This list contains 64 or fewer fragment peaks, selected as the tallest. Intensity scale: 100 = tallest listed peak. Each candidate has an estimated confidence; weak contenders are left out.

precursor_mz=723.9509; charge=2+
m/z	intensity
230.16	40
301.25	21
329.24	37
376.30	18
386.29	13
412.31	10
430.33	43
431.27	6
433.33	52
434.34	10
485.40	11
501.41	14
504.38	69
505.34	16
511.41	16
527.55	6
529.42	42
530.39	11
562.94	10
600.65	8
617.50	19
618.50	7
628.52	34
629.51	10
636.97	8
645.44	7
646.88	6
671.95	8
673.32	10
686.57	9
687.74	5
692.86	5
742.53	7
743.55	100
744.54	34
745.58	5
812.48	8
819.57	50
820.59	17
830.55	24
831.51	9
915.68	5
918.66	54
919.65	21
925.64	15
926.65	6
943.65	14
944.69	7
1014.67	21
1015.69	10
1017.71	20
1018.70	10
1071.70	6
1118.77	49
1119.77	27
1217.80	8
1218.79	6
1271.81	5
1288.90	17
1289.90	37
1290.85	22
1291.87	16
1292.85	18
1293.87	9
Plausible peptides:
#1 [+229.1629]-VTVVDSIAGK[+229.1629], high
Mods: a TMT 6/10/11-plex tag on the N-terminus and a TMT 6/10/11-plex tag on K10 | Chemical formula: C59[13C]8H117N13[15N]2O19 | Calculated monoisotopic mass: 1445.8859 Da | Precursor error: +0.9 ppm | Bond coverage: 9 of 9 | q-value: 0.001 | Protein's organism: Pelagomonas calceolata | Order not shown by the fragments: none
What each peak is: {"y1": 376.30, "y2": 433.33, "y3": 504.38, "y4": 617.50, "y6": 819.57, "y7": 918.66, "y8": 1017.71, "y9": 1118.77, "b1": 329.24, "b2": 430.33, "b3": 529.42, "b4": 628.52, "b5": 743.55, "b6": 830.55, "b7": 943.65, "b8": 1014.67, "b9": 1071.70, "y5-H2O": 686.57, "b2-H2O": 412.31, "b3-H2O": 511.41, "b6-H2O": 812.48, "b7-H2O": 925.64, "a1": 301.25, "a3": 501.41, "a7": 915.68, "b2 13C": 431.27, "y2 13C": 434.34, "y3 13C": 505.34, "b3 13C": 530.39, "y4 13C": 618.50, "b4 13C": 629.51, "y5-H2O 13C": 687.74, "b5 13C": 744.54, "y6 13C": 820.59, "b6 13C": 831.51, "y7 13C": 919.65, "b7 13C": 944.69, "b8 13C": 1015.69, "y8 13C": 1018.70, "y9 13C": 1119.77}

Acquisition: Sample species: Pelagomonas calceolata. The study examines how the marine pelagophyte Pelagomonas calceolata acclimates to combined iron and light limitation. Cultures grown at high or low light and iron replete, deplete, or iron-resupplied were sampled at day and night for TMT-labelled proteomics, pooled into five TMT 10-plex sets with internal reference channels and fractionated by high-pH chromatography. Recorded for this sample: strain: CCMP1756; material: cells; medium: Aquil synthetic seawater; mixed conditions: iron replete, deplete and resupply at high and low light, day and night, plus pooled reference; fraction: 4. Protease for the digest: trypsin. The instrument in this experiment was LTQ Orbitrap Velos; ions were fragmented by CID. Low-resolution MS/MS; allow 0.5 m/z on fragment masses.